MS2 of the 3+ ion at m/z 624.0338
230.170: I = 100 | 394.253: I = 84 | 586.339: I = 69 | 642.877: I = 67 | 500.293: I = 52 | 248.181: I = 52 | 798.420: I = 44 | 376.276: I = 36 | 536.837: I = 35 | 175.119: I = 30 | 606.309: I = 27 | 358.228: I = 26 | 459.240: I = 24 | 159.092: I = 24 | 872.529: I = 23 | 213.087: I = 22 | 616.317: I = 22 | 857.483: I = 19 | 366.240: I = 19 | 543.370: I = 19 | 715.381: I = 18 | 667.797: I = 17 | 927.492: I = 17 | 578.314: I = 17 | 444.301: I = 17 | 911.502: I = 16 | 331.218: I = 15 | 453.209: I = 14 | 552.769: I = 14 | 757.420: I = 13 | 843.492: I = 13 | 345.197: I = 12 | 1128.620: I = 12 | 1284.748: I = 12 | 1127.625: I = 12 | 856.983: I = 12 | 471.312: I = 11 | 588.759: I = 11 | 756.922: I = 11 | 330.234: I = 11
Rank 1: [TMT6plex]-QLDPDLVEAQRK[TMT6plex]
Certainty: firm, 99%
PTMs: a TMT 6/10/11-plex tag on the N-terminus and a TMT 6/10/11-plex tag on K12; Calculated monoisotopic mass: 1869.0726 Da; Matched intensity: 43%; Protein match: Deubiquitinating protein VCPIP1 (VCPIP1, Q96JH7); Position in protein: 1096-1107; Protein's organism: Homo sapiens; Order not fixed by the main ion series: P4-D5, V7-E8, A9-R11
What each peak is:
230.17,intact tag
586.34,b3+
642.88,y9++
798.42,b5+
376.28,y1+
536.84,y7++
358.23,b1+
366.24,y4++
911.50,b6+
843.49,y5-NH3+
1284.75,y9+
471.31,b2+
330.23,a1+

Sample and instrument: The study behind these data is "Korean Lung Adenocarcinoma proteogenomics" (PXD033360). The sample under study is from Homo sapiens. Sample conditions: material: lung tissue; clinical group: never-smoker lung adenocarcinoma without EGFR or ALK alteration; extract: tryptic peptides, high-pH reversed-phase fraction, global proteome; fraction: 9. The protease here was trypsin. Fragmentation: HCD; instrument: Q Exactive.